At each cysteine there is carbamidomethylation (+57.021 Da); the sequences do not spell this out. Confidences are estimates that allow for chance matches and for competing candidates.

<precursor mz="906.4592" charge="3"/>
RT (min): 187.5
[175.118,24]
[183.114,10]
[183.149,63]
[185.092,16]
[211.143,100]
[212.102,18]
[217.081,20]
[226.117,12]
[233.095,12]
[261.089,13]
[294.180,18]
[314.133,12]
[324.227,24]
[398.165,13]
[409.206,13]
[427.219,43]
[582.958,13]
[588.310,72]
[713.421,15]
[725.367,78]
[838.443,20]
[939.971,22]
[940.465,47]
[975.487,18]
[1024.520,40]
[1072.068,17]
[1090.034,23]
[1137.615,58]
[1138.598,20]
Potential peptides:
1. SEPLILDAPNADACIIWLHGLGADR	very likely, 90%
Formula: C120H189N33O37S; Calculated monoisotopic mass: 2716.3643 Da; Share of listed intensity explained: 80%; Bond coverage: 11 of 24; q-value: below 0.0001; Protein: Carboxylesterase (PA3859, Q9HXE7); Neutral mass: 2716.356 Da
Fragment annotation:
* 175.118 = y1
* 588.310 = y6
* 725.367 = y7
* 838.443 = y8
* 1024.520 = y9
* 1137.615 = y10
* 939.971 = y17²⁺
* 975.487 = y18²⁺
* 217.081 = b2
* 314.133 = b3
* 427.219 = b4
* 409.206 = b4-H2O
* 183.149 = int PL-CO
* 211.143 = int PL
* 212.102 = int PN
* 324.227 = int PLI
* 398.165 = int DAPN
* 940.465 = y17²⁺ iso1

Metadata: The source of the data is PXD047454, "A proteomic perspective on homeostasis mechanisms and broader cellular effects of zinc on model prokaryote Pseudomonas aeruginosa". The origin of the sample is Pseudomonas aeruginosa PAO1. Experimental condition: material: cells; medium: M9 minimal medium; time: 16 h (mid-log phase). Enzymatic digestion was performed using trypsin. MS instrument: Q Exactive.